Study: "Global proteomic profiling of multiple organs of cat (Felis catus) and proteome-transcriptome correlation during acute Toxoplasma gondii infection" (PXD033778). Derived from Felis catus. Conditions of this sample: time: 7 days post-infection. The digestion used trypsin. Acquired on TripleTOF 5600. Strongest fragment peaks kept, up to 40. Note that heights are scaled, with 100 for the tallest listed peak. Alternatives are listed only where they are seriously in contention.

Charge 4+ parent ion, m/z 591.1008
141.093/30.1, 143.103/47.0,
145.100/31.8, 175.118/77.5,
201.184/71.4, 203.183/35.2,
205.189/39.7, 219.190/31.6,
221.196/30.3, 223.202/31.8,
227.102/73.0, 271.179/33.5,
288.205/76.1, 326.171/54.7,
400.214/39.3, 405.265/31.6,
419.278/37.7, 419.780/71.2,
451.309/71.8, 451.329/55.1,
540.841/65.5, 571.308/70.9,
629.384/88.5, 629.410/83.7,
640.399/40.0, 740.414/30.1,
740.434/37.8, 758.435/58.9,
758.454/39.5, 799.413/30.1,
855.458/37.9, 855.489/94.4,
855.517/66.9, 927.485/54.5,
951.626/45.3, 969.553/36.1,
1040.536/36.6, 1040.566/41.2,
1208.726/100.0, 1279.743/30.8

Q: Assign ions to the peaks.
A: y1 (175.118) | int PE (227.102) | y2-NH3 (271.179) | y2 (288.205) | int PEV (326.171) | y3-NH3 (400.214) | b2^2+ (419.780) | b4^2+ (540.841) | y5 (629.410) | b6^2+ (640.399) | y6-H2O (740.434) | y6 (758.435) | y7 (855.489) | b3 (951.626) | y8 (969.553) | b5 (1208.726)

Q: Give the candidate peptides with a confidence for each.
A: [iTRAQ8plex]-TK[iTRAQ8plex]LEQALNPEVLELR (99%)

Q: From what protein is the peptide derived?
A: Uncharacterized protein (A0ABI8A9X9), residues 38 to 52.

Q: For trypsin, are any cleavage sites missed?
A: 1, on the C-terminal side of K2.